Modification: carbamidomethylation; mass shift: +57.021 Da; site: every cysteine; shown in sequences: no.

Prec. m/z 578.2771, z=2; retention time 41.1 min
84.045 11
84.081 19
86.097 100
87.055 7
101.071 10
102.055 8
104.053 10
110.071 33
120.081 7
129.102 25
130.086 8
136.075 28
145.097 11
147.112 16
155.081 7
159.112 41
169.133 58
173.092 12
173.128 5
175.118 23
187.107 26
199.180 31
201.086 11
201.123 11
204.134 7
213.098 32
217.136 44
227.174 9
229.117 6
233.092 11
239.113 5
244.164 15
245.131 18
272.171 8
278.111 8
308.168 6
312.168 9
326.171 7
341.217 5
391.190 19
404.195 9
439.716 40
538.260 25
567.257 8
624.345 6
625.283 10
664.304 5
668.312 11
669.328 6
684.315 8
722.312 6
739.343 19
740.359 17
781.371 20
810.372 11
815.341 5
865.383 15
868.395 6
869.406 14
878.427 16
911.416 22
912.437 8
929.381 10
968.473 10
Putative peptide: LMTANSPEVHG (98%)
PTMs: none
Calculated mass: 1154.5390 Da
Intensity explained: 36%
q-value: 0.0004
Source protein: Stannin (Snn, P61807)
Position in protein: 78-88
Precursor neutral mass: 1154.540 Da
Order not shown by the fragments: L1-M2, P7-E8, H10-G11
Assigned peaks: 84.045 [imm E-H2O], 86.097 [imm L/I], 87.055 [imm N], 102.055 [imm E], 104.053 [imm M], 110.071 [imm H], 213.098 [y2+], 217.136 [a2+], 245.131 [b2+], 312.168 [y3+], 326.171 [PEV internal], 538.260 [y5+], 625.283 [y6+], 722.312 [y7-NH3+], 739.343 [y7+], 810.372 [y8+], 911.416 [y9+]
Likely also present: LINM(ox)TYCPK (2+, m/z 578.28): 147.112 [y1+], 227.174 [b2+], 244.164 [y2+], 341.217 [b3+], 404.195 [y3+], 567.257 [y4+], 815.341 [y6+], 929.381 [y7+]

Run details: The material is from Mus musculus. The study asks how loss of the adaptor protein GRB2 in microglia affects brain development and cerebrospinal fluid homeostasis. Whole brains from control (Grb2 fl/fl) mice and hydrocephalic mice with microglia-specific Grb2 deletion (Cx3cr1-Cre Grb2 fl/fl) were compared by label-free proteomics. Recorded for this sample: material: whole brain; genotype: wild type (Grb2 fl/fl control). Digestion was done with trypsin. Run on Q Exactive Plus, fragmented with HCD.